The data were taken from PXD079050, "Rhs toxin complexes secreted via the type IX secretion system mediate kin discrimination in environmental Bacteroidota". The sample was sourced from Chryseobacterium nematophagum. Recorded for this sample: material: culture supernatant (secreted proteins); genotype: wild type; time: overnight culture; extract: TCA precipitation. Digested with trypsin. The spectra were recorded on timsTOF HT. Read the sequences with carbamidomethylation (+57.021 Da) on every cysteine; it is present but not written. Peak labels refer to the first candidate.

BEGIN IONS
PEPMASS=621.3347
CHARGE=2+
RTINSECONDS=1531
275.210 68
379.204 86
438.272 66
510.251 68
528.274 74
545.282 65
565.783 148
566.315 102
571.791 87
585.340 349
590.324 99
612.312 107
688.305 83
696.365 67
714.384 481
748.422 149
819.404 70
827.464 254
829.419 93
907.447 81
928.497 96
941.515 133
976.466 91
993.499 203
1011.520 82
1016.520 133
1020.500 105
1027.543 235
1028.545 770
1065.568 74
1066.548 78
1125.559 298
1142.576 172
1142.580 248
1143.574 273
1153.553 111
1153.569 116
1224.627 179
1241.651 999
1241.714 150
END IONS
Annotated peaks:
* 275.210 = y2
* 438.272 = y3
* 585.340 = y4
* 714.384 = y5
* 827.464 = y6
* 941.515 = y7
* 1028.545 = y8
* 1142.580 = y9
* 571.791 = y9²⁺
* 528.274 = b5
* 696.365 = y5-H2O
* 1011.520 = y8-NH3
* 1125.559 = y9-NH3
* 1241.651 = p
* 1143.574 = y9 13C
Matches:
#1 VNSNIEFYKK | 0.99
Modifications: none; Elemental formula: C57H88N14O17; Precursor mass error: +7.8 ppm; Share of listed intensity explained: 60%; Protein match: Dipeptidyl-peptidase (D1632_14850, A0A3M7L9F0); Location: 149-158; Taxon: Chryseobacterium nematophagum; Precursor neutral mass: 1240.655 Da; Residues whose order the peaks leave open: none